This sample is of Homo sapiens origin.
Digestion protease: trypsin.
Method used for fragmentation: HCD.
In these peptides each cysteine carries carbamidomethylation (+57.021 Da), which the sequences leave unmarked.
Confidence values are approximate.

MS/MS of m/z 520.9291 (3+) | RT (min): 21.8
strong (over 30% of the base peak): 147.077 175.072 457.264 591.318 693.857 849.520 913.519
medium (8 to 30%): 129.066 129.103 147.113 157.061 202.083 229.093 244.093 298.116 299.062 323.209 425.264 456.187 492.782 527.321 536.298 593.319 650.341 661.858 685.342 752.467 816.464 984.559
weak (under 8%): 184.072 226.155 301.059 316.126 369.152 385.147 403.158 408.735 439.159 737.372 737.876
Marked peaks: 457.264 (y_8++) | 913.519 (y_8) | 147.077 (a_2) | 693.857 (y_13++) | 175.072 (b_2) | 849.520 (y_8-CH4SO) | 591.318 (y_5) | 816.464 (y_7) | 323.209 (int. PPK) | 593.319 (y_11++) | 425.264 (y_8-CH4SO++) | 202.083 (int. SN) | 650.341 (y_12++) | 492.782 (y_9++) | 157.061 (b_2-H2O) | 536.298 (y_10++) | 527.321 (y_5-CH4SO) | 661.858 (y_13-CH4SO++) | 685.342 (y_13-NH3++) | 244.093 (b_3-H2O) | 129.103 (y_1-H2O) | 298.116 (int. SNN-H2O) | 984.559 (y_9) | 147.113 (y_1) | 752.467 (y_7-CH4SO) | 229.093 (int. NN) | 316.126 (int. SNN) | 737.876 (y_14++ iso1) | 403.158 (int. SSNN) | 226.155 (int. PK) | 184.072 (int. SN-H2O) | 737.372 (y_14++) | 408.735 (y_7++)
Best candidate: SSSNNSAPPKPM[Oxidation]SLK
Posterior probability: 0.99
Formula: C64H109N19O24S; Theoretical neutral mass: 1559.7614 Da; Precursor error: +2.6 ppm; Backbone bonds with an ion: 10 of 14; Taxon: Homo sapiens; Precursor neutral mass: 1559.765 Da